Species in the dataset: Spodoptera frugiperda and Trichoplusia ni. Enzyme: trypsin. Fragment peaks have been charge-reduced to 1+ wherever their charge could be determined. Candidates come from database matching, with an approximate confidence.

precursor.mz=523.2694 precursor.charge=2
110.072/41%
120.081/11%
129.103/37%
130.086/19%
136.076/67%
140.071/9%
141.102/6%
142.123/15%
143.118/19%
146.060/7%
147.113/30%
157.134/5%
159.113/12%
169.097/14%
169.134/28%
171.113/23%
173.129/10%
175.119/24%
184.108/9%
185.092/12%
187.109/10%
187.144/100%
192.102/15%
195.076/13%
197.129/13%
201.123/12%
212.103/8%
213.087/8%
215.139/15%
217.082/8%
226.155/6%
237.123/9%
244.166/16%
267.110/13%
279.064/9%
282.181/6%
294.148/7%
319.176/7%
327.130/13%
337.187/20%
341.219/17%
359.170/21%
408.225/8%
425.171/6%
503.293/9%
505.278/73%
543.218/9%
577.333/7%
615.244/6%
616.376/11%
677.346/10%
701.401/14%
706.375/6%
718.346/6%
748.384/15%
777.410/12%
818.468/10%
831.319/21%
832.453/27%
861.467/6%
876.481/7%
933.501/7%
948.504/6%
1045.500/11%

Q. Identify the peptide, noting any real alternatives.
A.
#1 QTDPVPAW(kyn)K: probable, 90%

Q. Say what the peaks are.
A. 129.103: y1-H2O; 130.086: y1-NH3; 147.113: y1; 212.103: b2-H2O; 213.087: b2-NH3; 319.176: y2-H2O; 327.130: b3-H2O; 337.187: y2; 408.225: y3; 425.171: b4-NH3; 505.278: y4; 701.401: y6

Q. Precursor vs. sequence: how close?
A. Using the theoretical m/z of 523.2693, one obtains an error of +0.2 ppm.

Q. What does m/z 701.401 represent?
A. The peak at m/z 701.401 is y6: the last 6 residues (PVPAWK), charge 1+.

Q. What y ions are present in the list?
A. y1, y2, y3, y4 and y6.